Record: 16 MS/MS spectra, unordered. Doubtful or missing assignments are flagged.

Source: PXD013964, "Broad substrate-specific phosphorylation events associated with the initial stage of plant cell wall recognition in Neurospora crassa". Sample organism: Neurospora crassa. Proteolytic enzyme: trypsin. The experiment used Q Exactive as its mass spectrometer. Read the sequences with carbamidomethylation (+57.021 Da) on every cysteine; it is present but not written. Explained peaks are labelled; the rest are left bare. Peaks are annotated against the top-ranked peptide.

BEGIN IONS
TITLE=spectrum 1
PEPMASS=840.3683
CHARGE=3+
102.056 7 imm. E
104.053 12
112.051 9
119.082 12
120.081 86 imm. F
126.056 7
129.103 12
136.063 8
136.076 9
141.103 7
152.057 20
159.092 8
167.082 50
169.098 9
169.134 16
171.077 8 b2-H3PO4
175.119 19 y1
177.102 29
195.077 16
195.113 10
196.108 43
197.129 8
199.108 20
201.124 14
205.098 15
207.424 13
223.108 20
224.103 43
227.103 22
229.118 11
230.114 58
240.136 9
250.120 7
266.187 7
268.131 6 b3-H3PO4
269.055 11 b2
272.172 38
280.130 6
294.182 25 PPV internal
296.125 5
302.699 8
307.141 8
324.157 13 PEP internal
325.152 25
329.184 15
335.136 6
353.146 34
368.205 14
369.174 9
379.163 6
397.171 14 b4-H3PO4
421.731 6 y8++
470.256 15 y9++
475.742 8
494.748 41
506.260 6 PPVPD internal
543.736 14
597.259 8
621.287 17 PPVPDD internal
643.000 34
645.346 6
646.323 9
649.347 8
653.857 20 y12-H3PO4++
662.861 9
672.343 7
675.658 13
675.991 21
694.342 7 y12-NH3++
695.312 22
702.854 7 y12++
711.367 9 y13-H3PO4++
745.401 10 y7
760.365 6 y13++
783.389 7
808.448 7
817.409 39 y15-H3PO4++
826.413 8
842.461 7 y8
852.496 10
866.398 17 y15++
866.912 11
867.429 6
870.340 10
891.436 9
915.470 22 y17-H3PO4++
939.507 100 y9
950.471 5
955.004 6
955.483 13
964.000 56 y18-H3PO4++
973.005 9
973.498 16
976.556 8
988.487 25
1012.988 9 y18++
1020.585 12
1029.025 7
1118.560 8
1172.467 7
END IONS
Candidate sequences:
#1 TS[Phospho]PEPPVPDDQRT[Phospho]PPPPTFAGR	0.90
#2 T[Phospho]SPEPPVPDDQRT[Phospho]PPPPTFAGR	0.05
Explained intensity: 34%; Backbone bonds with an ion: 9 of 21; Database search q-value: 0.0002; Precursor neutral mass: 2518.083 Da

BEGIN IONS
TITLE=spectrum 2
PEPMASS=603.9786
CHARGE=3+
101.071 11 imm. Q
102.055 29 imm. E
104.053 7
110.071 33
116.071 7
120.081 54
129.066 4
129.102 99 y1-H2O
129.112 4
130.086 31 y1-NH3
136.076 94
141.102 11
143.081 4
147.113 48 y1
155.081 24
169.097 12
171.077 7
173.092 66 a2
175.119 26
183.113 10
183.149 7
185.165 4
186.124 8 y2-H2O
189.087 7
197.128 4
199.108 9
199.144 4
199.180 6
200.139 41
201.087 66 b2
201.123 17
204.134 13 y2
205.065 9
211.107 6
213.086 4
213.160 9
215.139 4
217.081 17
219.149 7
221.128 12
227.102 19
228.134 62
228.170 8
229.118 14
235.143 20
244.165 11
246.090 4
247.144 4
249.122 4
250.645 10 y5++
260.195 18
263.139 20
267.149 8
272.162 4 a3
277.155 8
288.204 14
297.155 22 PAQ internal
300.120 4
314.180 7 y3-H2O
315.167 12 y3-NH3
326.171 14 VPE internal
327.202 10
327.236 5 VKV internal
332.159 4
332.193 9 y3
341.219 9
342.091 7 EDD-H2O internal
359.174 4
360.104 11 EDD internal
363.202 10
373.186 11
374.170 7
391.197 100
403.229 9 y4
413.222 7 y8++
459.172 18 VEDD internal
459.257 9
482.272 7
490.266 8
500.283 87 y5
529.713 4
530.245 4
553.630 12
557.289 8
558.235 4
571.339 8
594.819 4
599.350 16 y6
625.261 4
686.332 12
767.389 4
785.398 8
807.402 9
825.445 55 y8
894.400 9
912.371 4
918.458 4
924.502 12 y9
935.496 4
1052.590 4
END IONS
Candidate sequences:
#1 AEVEDDVKVPEVPAQGK	0.99
Explained intensity: 41%; Backbone bonds with an ion: 9 of 16; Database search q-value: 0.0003; Precursor neutral mass: 1808.914 Da

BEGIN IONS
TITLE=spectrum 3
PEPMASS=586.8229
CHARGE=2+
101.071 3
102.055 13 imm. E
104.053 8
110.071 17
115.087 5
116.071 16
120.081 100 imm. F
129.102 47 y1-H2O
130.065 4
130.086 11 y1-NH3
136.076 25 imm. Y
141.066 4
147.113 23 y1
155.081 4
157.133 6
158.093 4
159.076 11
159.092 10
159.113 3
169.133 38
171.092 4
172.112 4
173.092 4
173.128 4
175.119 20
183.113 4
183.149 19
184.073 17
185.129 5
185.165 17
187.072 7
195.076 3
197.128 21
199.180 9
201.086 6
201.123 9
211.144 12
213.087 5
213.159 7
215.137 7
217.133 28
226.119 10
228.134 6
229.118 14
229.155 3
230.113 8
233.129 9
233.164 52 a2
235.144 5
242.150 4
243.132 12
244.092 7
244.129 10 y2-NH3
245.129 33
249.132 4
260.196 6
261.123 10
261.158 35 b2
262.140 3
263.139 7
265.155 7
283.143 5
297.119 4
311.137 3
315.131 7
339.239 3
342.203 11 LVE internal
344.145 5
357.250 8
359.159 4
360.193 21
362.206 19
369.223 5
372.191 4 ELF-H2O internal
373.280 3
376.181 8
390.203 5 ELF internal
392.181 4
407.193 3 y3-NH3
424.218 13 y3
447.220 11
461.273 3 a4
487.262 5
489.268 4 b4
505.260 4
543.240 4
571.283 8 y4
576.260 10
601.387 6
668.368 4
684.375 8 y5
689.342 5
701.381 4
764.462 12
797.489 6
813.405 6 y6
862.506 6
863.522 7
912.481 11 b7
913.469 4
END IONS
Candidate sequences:
#1 FLVELFYNK	0.99
Explained intensity: 37%; Backbone bonds with an ion: 7 of 8; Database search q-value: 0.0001; Precursor neutral mass: 1171.631 Da

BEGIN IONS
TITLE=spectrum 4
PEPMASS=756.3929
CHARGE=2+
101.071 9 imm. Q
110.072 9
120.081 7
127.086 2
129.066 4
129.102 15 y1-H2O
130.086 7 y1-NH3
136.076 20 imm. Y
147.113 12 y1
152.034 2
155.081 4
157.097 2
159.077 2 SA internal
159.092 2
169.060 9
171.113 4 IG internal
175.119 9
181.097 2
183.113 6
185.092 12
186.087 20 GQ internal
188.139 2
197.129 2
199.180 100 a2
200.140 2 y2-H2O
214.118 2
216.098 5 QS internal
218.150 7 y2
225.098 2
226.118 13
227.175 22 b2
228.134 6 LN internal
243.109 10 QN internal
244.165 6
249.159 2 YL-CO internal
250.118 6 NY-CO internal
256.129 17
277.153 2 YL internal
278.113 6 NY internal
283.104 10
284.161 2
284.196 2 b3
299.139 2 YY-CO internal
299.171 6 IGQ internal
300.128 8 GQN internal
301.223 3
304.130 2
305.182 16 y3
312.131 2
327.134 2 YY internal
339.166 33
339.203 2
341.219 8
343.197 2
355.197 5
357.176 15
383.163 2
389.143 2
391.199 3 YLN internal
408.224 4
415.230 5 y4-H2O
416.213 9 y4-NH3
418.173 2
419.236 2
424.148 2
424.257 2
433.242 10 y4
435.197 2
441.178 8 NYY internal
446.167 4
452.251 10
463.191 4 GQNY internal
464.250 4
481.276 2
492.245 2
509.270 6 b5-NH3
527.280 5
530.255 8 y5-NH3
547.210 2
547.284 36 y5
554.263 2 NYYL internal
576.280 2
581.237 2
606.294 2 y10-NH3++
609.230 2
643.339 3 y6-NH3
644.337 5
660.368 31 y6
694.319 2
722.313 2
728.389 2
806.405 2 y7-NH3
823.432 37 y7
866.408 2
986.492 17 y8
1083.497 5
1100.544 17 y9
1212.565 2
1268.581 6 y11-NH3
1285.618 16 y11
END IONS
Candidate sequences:
#1 LIGQNYYLNQSAK	0.99
Explained intensity: 66%; Backbone bonds with an ion: 11 of 12; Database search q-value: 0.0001; Precursor neutral mass: 1510.771 Da

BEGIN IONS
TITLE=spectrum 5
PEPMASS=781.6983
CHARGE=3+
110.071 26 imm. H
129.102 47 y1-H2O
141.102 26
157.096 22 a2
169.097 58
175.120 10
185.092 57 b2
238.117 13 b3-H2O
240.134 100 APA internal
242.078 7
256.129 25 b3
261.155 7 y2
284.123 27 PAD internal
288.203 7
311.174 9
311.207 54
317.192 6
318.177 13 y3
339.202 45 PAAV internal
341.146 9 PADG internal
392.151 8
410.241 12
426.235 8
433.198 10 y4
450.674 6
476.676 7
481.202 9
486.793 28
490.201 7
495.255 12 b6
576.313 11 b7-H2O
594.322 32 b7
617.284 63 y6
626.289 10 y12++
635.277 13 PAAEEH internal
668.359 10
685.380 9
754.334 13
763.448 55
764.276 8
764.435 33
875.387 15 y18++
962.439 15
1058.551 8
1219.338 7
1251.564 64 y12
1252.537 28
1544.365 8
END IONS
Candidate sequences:
#1 SPAPAAVPADGSAPAAEEHPSDGNK	0.90
Explained intensity: 57%; Backbone bonds with an ion: 9 of 24; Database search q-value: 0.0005; Precursor neutral mass: 2342.073 Da

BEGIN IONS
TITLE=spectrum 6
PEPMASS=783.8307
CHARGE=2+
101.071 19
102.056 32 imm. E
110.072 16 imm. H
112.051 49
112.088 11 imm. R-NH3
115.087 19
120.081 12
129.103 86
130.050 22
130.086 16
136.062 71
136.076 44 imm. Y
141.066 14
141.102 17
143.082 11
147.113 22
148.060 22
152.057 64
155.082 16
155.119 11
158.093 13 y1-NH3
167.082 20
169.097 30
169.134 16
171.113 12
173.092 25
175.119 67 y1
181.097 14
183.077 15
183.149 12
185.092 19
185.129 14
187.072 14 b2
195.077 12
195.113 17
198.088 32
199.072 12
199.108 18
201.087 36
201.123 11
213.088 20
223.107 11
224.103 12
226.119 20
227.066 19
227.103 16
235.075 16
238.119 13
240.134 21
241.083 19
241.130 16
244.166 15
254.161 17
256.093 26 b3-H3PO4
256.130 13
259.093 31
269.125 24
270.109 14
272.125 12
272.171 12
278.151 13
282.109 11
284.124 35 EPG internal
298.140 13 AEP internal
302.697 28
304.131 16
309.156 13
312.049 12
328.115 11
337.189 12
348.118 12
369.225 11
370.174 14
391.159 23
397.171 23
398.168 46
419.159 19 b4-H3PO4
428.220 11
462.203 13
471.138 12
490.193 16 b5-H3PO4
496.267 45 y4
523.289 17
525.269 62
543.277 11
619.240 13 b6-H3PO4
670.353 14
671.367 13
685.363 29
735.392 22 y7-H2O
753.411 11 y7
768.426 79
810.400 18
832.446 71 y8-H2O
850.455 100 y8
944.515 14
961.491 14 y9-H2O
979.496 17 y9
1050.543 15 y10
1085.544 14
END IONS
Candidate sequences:
#1 ADS[Phospho]YAEPGSLPSHR	0.99
Explained intensity: 27%; Backbone bonds with an ion: 7 of 13; Precursor neutral mass: 1565.647 Da

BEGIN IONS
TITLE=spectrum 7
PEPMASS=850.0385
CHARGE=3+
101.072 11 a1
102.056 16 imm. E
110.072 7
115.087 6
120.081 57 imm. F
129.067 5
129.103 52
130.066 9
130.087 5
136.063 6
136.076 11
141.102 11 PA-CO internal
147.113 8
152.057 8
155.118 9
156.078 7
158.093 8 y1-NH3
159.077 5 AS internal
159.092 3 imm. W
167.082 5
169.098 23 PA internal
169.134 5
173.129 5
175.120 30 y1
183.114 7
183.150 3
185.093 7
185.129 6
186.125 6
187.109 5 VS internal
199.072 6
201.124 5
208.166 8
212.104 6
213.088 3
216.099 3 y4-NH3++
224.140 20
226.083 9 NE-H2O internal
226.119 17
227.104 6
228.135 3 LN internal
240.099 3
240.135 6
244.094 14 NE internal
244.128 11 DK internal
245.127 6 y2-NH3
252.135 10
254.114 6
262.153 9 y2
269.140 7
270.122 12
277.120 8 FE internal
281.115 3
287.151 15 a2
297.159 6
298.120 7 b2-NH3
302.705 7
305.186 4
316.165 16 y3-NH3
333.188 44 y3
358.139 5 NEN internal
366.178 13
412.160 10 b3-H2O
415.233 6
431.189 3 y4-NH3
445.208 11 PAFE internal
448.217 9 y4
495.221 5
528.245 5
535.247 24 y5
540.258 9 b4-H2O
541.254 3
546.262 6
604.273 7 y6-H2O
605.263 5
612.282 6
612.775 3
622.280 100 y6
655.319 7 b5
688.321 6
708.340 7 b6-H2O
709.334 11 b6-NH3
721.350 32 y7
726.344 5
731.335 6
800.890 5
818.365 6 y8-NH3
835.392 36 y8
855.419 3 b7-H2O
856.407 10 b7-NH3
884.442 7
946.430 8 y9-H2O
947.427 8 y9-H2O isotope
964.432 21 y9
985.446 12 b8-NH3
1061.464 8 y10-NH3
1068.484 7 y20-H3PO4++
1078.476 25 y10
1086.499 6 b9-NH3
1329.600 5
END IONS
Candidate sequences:
#1 QWDKPAFETSS[Phospho]LNENVSSDASR	0.45
#2 QWDKPAFETS[Phospho]SLNENVSSDASR	0.45
#3 QWDKPAFET[Phospho]SSLNENVSSDASR	0.10
Precursor neutral mass: 2547.094 Da

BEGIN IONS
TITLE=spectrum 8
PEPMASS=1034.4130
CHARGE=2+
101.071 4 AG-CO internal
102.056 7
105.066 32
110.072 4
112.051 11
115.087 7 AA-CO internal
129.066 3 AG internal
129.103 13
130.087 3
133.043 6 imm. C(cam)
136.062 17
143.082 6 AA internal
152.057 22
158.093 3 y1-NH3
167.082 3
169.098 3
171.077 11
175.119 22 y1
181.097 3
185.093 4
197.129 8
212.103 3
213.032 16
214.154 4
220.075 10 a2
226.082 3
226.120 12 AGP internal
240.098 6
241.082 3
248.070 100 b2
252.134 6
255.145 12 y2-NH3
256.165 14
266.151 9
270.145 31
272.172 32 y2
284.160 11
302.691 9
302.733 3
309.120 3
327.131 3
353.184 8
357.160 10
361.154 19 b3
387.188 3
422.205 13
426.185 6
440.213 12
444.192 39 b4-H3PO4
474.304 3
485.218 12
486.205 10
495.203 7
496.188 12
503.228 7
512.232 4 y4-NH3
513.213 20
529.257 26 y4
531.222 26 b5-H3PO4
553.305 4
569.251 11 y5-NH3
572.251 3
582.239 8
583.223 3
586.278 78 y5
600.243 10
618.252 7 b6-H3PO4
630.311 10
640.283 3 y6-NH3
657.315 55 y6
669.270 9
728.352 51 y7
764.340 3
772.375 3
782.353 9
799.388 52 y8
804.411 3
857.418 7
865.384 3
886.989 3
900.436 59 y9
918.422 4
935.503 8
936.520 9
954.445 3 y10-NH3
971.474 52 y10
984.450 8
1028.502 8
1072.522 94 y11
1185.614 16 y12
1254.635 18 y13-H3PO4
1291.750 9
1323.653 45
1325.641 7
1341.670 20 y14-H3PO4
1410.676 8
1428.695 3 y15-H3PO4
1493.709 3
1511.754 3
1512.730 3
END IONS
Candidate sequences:
#1 SCLT[Phospho]SSS[Phospho]ITATAAAGPCPR	0.95
Explained intensity: 60%; Backbone bonds with an ion: 13 of 18; Precursor neutral mass: 2066.811 Da

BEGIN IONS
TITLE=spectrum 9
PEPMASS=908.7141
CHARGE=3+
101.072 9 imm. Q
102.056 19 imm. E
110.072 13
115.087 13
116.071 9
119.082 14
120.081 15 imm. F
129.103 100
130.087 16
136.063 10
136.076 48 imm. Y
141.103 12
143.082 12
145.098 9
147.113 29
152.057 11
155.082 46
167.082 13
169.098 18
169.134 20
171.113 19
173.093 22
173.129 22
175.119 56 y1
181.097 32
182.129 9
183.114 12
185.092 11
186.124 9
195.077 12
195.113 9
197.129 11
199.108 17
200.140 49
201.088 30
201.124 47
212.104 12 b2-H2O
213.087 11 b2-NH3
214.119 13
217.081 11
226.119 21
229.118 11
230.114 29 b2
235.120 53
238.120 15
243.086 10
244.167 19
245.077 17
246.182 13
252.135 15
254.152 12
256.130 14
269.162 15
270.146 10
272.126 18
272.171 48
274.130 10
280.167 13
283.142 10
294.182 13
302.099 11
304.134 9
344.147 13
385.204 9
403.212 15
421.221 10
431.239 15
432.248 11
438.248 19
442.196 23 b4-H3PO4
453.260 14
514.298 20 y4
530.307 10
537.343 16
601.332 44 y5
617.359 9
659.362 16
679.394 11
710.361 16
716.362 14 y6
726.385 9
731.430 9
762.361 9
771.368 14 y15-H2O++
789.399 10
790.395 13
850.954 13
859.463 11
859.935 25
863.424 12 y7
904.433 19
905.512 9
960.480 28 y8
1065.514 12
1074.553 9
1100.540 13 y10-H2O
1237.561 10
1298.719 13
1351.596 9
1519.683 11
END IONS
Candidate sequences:
#1 TQT[Phospho]EATSDSYPGTADASPFDSPLER with an M+1 precursor	0.90
Explained intensity: 21%; Backbone bonds with an ion: 7 of 24; Precursor neutral mass: 2723.120 Da (M+1 peak)

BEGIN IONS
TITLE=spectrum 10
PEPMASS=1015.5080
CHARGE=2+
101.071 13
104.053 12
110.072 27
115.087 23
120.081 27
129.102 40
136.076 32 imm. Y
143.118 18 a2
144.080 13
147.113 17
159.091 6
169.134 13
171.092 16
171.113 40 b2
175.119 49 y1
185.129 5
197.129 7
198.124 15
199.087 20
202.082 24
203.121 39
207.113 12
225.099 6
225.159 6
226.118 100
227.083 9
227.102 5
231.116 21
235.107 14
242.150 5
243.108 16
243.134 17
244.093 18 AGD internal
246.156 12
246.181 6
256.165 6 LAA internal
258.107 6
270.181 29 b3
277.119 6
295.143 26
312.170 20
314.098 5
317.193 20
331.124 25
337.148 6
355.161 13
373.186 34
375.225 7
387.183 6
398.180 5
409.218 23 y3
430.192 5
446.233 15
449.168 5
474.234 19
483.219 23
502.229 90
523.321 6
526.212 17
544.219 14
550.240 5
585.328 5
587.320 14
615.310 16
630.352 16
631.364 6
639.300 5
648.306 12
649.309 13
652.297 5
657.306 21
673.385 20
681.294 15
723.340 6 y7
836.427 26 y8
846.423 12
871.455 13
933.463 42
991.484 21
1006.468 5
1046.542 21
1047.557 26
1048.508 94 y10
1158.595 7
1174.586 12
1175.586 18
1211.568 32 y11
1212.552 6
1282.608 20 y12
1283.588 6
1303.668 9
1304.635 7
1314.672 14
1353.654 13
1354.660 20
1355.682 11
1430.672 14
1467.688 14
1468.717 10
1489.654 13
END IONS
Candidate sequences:
#1 AVVYSDLAYPDLAAGDAYR	0.90
Explained intensity: 22%; Backbone bonds with an ion: 9 of 18; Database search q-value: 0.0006; Precursor neutral mass: 2029.001 Da

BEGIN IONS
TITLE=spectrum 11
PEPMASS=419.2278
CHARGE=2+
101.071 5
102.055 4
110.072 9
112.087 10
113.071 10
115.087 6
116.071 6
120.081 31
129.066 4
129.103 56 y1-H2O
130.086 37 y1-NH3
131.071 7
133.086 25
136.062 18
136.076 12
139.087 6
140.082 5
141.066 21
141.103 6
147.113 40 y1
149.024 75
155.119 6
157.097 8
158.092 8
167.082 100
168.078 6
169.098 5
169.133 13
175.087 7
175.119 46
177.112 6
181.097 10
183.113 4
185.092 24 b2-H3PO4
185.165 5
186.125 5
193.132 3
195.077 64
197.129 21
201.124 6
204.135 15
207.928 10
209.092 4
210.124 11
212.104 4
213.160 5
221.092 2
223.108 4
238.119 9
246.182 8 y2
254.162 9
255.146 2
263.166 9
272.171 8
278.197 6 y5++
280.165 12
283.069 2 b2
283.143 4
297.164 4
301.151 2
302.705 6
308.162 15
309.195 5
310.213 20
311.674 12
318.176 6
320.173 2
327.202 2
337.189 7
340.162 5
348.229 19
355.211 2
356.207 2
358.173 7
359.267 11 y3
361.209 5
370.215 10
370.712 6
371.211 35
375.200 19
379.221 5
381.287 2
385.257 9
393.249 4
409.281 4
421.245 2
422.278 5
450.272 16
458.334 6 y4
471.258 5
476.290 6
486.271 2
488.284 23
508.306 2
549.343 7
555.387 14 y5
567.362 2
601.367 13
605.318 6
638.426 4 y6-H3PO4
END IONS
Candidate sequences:
#1 TT[Phospho]PVLVK	0.80
#2 T[Phospho]TPVLVK	0.10
Precursor neutral mass: 836.441 Da

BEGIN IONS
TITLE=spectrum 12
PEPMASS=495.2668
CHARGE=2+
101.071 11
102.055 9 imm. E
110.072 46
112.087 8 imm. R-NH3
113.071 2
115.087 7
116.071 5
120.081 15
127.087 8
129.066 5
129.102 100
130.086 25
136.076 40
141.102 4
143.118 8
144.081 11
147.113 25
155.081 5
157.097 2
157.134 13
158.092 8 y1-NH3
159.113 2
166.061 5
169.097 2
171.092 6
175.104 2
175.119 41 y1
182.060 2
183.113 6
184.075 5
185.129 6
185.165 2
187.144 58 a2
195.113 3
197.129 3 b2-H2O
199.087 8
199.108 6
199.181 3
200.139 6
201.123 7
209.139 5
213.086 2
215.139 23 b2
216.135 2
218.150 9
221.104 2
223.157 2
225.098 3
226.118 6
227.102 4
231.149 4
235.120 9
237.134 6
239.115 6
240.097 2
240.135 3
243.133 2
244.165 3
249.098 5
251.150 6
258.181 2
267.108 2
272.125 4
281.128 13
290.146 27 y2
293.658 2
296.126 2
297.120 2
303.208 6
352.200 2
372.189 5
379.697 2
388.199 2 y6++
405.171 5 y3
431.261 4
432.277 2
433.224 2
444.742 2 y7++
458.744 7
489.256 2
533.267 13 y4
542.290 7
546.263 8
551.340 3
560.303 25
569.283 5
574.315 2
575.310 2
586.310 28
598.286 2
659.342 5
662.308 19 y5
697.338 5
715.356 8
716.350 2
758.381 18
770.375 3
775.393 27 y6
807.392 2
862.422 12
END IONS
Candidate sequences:
#1 TLLEKDDR	0.99
Explained intensity: 26%; Backbone bonds with an ion: 7 of 7; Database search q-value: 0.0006; Precursor neutral mass: 988.519 Da

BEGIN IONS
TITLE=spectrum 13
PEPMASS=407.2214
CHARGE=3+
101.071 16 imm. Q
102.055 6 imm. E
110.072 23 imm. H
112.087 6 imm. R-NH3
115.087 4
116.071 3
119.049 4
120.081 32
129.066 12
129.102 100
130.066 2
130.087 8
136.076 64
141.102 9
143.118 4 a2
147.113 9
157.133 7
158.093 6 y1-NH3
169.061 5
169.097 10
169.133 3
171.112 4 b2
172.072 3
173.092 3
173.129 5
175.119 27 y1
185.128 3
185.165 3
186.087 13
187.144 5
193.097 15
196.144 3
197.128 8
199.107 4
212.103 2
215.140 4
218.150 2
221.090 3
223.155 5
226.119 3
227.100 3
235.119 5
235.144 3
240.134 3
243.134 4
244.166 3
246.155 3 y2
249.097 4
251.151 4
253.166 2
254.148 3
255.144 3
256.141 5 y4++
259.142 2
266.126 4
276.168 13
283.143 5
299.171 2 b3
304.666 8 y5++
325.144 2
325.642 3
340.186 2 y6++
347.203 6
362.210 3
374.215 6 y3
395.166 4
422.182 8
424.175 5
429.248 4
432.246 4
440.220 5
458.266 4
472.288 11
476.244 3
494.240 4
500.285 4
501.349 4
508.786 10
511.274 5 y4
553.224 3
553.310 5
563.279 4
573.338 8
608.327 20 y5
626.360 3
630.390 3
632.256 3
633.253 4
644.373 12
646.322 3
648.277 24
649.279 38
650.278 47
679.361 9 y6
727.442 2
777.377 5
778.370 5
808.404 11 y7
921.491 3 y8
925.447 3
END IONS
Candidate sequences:
#1 LGQIEAPHQAR	0.99
Explained intensity: 20%; Backbone bonds with an ion: 9 of 10; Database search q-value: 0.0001; Precursor neutral mass: 1218.642 Da

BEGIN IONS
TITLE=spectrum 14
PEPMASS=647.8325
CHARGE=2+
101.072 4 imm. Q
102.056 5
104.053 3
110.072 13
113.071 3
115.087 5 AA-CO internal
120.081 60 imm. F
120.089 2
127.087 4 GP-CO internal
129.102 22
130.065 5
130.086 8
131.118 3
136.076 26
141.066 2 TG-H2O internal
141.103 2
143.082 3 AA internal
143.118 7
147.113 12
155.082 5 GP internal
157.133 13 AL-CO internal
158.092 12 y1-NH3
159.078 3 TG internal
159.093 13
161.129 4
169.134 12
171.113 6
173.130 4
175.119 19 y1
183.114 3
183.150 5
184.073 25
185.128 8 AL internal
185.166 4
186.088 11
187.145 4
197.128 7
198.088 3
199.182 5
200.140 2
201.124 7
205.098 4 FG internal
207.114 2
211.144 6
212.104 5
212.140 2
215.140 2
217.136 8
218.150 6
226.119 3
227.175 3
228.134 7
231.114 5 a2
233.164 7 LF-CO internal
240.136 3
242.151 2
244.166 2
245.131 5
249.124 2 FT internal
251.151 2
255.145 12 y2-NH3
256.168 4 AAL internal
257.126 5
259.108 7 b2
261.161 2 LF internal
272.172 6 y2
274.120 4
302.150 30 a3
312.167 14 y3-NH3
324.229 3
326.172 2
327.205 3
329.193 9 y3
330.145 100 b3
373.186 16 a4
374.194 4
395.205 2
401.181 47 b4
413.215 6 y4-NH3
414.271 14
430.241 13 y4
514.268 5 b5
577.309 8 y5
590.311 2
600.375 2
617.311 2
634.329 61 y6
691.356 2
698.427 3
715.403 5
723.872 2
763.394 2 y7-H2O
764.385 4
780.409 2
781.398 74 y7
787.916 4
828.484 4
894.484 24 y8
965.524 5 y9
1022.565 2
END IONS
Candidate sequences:
#1 [Gln->pyro-Glu]-QFAALFGFTGPR	0.99
Explained intensity: 63%; Backbone bonds with an ion: 10 of 11; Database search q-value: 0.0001; Precursor neutral mass: 1293.650 Da

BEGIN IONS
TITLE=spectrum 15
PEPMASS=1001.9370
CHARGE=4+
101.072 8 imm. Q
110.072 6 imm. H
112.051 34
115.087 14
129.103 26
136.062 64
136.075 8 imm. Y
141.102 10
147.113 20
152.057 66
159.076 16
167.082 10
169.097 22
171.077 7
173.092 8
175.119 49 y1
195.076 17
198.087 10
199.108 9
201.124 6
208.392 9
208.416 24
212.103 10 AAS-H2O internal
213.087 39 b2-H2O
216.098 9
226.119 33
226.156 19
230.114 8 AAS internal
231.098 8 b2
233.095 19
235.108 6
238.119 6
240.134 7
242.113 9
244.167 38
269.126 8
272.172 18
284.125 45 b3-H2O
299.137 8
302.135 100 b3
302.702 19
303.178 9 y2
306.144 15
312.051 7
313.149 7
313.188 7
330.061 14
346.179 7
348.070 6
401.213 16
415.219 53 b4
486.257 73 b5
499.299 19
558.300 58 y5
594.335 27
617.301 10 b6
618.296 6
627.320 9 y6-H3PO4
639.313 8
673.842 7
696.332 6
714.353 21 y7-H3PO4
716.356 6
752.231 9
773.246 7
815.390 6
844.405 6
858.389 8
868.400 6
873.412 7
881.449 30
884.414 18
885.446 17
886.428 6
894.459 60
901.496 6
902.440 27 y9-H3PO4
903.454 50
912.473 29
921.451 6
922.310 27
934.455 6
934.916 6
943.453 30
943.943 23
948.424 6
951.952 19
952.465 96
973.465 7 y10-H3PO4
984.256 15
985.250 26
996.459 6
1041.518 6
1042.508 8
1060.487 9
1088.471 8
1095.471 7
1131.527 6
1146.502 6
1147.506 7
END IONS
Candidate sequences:
#1 [Acetyl]-STAIAMAAS[Phospho]PAPHDRPNYGSDVSANTAASASTSS[Phospho]PSAQR	0.60
#2 [Acetyl]-STAIAMAASPAPHDRPNYGS[Phospho]DVSANTAASASTSS[Phospho]PSAQR	0.05
#3 [Acetyl]-STAIAMAASPAPHDRPNYGSDVS[Phospho]ANTAASASTSS[Phospho]PSAQR	0.05
#4 something else	0.30
Precursor neutral mass: 4003.719 Da

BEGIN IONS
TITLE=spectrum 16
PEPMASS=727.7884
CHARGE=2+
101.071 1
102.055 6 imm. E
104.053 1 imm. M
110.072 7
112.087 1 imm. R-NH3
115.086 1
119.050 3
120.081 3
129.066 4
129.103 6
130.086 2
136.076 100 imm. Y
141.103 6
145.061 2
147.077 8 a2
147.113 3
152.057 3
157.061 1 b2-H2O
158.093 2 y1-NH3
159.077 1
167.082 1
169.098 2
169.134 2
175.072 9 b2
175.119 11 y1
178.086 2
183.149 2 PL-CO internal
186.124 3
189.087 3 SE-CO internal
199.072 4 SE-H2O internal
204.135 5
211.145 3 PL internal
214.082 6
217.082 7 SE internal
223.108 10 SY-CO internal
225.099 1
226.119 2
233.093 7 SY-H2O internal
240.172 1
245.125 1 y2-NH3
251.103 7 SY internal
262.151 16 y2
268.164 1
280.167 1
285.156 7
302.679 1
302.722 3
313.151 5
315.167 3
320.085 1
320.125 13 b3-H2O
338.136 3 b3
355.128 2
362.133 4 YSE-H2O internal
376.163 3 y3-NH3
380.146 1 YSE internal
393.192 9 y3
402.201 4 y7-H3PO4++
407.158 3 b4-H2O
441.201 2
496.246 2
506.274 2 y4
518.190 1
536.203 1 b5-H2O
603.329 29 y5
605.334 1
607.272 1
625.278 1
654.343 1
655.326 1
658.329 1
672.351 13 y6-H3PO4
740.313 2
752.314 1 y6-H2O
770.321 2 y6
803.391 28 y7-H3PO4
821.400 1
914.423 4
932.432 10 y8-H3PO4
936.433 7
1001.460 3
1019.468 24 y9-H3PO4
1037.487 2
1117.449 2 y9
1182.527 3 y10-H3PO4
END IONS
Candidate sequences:
#1 SSYSEMS[Phospho]PLMSR	0.99
Explained intensity: 74%; Backbone bonds with an ion: 8 of 11; Precursor neutral mass: 1453.562 Da